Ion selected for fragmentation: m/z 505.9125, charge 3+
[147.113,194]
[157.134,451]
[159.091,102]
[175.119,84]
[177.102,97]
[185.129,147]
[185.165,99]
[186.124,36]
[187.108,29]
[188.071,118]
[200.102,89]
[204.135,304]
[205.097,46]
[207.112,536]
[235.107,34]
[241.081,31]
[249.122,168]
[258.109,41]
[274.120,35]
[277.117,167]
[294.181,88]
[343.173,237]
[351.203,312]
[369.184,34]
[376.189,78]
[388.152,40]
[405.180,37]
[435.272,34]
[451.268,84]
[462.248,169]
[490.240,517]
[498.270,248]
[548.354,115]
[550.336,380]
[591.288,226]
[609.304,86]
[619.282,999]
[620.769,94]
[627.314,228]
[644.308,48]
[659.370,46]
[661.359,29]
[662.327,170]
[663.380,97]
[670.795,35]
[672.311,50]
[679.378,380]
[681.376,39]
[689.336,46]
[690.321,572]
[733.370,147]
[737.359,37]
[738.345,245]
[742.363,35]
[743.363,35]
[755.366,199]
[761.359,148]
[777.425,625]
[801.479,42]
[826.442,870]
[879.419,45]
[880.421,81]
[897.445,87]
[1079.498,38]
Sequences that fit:
1. RDAFEAAQEFFGK [firm]
Mods: none
Chemical formula: C69H98N18O21
Calculated monoisotopic mass: 1514.7154 Da
Mass error: +0.2 ppm
Explained intensity: 53%
Backbone bonds with an ion: 10 of 12
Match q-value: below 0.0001
Protein match: Uncharacterized protein (Bd0635, Q6MQ49)
Location: 139-151
Protein's organism: Bdellovibrio bacteriovorus
Neutral mass: 1514.716 Da
Order not fixed by the main ion series: R1-A3
Peak labels:
[147.113,194] y1
[157.134,451] n/a
[159.091,102] n/a
[175.119,84] n/a
[177.102,97] FG-CO internal
[185.129,147] n/a
[185.165,99] n/a
[186.124,36] y2-H2O
[187.108,29] y2-NH3
[188.071,118] n/a
[200.102,89] AQ internal
[204.135,304] y2
[205.097,46] FG internal
[207.112,536] n/a
[235.107,34] n/a
[241.081,31] n/a
[249.122,168] FE-CO internal
[258.109,41] QE internal
[274.120,35] n/a
[277.117,167] FE internal
[294.181,88] n/a
[343.173,237] b3
[351.203,312] y3
[369.184,34] y6-H2O^2
[376.189,78] n/a
[388.152,40] n/a
[405.180,37] n/a
[435.272,34] n/a
[451.268,84] n/a
[462.248,169] a4
[490.240,517] b4
[498.270,248] y4
[548.354,115] n/a
[550.336,380] n/a
[591.288,226] a5
[609.304,86] y5-H2O
[619.282,999] b5
[620.769,94] n/a
[627.314,228] y5
[644.308,48] n/a
[659.370,46] n/a
[661.359,29] n/a
[662.327,170] a6
[663.380,97] n/a
[670.795,35] n/a
[672.311,50] b6-H2O
[679.378,380] n/a
[681.376,39] n/a
[689.336,46] n/a
[690.321,572] b6
[733.370,147] n/a
[737.359,37] y6-H2O
[738.345,245] y6-NH3
[742.363,35] n/a
[743.363,35] n/a
[755.366,199] y6
[761.359,148] b7
[777.425,625] n/a
[801.479,42] n/a
[826.442,870] n/a
[879.419,45] n/a
[880.421,81] y8-NH3
[897.445,87] y8
[1079.498,38] n/a
Probable second peptide in the scan: SFGGDILFR (2+), giving y1 175.119, b2 235.107, y3 435.272, y4 548.354, y5 663.380, y7 777.425

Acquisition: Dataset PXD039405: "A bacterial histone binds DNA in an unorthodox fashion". Sample conditions: organism: Bdellovibrio bacteriovorus; material: cells; extract: whole cell extract; method: Q Exactive, HCD, 120 min gradient. Enzymatic digestion was performed using trypsin. MS/MS fragmentation: HCD.